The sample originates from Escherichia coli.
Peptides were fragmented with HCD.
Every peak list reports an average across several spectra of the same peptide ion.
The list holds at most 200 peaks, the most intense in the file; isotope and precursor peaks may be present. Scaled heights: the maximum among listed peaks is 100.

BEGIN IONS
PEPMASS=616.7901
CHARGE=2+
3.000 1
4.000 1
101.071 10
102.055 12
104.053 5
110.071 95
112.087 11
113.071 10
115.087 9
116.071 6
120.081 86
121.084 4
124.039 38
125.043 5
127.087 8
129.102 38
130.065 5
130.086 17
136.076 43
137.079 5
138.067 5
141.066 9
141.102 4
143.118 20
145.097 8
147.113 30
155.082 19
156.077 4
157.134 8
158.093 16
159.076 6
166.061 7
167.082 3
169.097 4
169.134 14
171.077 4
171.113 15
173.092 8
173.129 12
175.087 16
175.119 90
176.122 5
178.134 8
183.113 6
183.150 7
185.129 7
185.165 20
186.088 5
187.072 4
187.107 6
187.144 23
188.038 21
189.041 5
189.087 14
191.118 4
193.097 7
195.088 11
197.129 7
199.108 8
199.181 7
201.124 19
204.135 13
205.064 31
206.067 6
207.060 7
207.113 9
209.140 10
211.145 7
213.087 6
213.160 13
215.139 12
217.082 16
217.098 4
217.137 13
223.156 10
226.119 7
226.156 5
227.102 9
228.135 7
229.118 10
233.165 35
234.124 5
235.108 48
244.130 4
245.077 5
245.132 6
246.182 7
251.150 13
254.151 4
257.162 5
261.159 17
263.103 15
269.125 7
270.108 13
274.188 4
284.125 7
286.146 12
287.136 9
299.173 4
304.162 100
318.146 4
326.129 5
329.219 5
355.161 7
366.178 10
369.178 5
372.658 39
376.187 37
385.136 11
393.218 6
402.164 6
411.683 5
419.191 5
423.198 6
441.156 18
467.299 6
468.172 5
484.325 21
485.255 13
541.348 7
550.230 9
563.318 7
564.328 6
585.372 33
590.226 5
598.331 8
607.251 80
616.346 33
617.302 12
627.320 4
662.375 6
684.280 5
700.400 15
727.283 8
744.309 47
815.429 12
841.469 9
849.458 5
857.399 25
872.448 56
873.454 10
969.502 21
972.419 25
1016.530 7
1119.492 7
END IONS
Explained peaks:
- 175.119: y1
- 304.162: y2
- 419.191: y3
- 550.230: y4
- 607.251: y5
- 744.309: y6
- 372.658: y6++
- 857.399: y7
- 972.419: y8
- 1119.492: y9
- 261.159: b2
- 376.187: b3
- 158.093: y1-NH3
- 286.146: y2-H2O
- 287.136: y2-NH3
- 402.164: y3-NH3
- 590.226: y5-NH3
- 727.283: y6-NH3
- 233.165: a2
- 195.088: internal HG
- 201.124: internal DL-CO
- 217.082: internal DE-CO
- 223.156: internal LH-CO
- 229.118: internal DL
- 235.108: internal FD-CO
- 245.077: internal DE
- 251.150: internal LH
- 263.103: internal FD
- 326.129: internal HGM
- 366.178: internal DLH
- 423.198: internal DLHG
- 441.156: internal HGMD
- 102.055: immonium E
- 104.053: immonium M
- 110.071: immonium H
- 112.087: immonium R-NH3
- 120.081: immonium F
- 121.084: immonium F iso1
- 176.122: y1 iso1
Proposed sequence: LFDLHGMDER - firm
Modifications: none; Molecular formula: C53H81N15O17S; Calculated mass: 1231.5656 Da; Backbone bonds with an ion: 9 of 9; Species: Escherichia coli